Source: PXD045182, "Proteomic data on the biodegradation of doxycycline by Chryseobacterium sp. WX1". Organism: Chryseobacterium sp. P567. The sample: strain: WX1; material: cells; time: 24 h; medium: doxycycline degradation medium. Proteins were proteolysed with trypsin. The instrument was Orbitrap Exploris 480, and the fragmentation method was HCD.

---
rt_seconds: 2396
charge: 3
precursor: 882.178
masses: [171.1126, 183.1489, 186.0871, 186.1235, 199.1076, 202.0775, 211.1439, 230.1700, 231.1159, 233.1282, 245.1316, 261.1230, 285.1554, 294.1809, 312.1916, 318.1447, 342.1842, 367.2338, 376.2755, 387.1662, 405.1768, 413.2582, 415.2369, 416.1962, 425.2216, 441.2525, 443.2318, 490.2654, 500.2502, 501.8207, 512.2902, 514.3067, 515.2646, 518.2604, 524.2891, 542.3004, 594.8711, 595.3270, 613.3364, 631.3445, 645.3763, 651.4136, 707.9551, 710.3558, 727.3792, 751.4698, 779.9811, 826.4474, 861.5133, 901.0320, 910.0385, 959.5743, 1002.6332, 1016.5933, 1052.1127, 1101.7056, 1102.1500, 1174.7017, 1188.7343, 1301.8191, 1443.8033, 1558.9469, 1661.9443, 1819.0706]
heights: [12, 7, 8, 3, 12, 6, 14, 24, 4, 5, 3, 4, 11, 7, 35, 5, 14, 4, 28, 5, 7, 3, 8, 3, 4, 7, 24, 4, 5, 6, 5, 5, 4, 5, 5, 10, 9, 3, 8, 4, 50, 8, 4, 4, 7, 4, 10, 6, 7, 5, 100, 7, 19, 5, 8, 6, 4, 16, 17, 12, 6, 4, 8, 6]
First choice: TPLMVANVPYGSILSVK(+229.16)PGDK(+229.16)
ID confidence: high
Runners-up: -
PTMs: a TMT 6/10/11-plex tag on K17 and a TMT 6/10/11-plex tag on K21 | Molecular formula: C115[13C]8H204N26[15N]2O33S | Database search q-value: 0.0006
Peaks accounted for: y1 (376.2755), y4 (645.3763), y5 (1002.6332), y5 2+ (501.8207), y6 (1101.7056), y7 (1188.7343), y7 2+ (594.8711), y8 (1301.8191), y8 2+ (651.4136), y9 2+ (707.9551), y10 2+ (751.4698), y11 (1558.9469), y11 2+ (779.9811), y12 2+ (861.5133), y13 (1819.0706), y13 2+ (910.0385), y14 2+ (959.5743), y15 2+ (1016.5933), y16 2+ (1052.1127), b2 (199.1076), b3 (312.1916), b4 (443.2318), b5 (542.3004), b6 (613.3364), b7 (727.3792), b8 (826.4474), y13-H2O 2+ (901.0320), b3-H2O (294.1809), b4-H2O (425.2216), b5-H2O (524.2891), b6-H2O (595.3270), b7-NH3 (710.3558), a2 (171.1126), a4 (415.2369), a5 (514.3067), internal PL-CO (183.1489), internal AN (186.0871), internal PL (211.1439), internal MV (231.1159), internal PY-CO (233.1282), internal LM (245.1316), internal PY (261.1230), internal VAN (285.1554), internal PYG (318.1447), internal PLM (342.1842), internal PYGS (405.1768), internal MVAN (416.1962), internal PLMV (441.2525), internal PLMVA (512.2902), internal PYGSI (518.2604), internal PYGSIL (631.3445), cleaved tag (230.1700)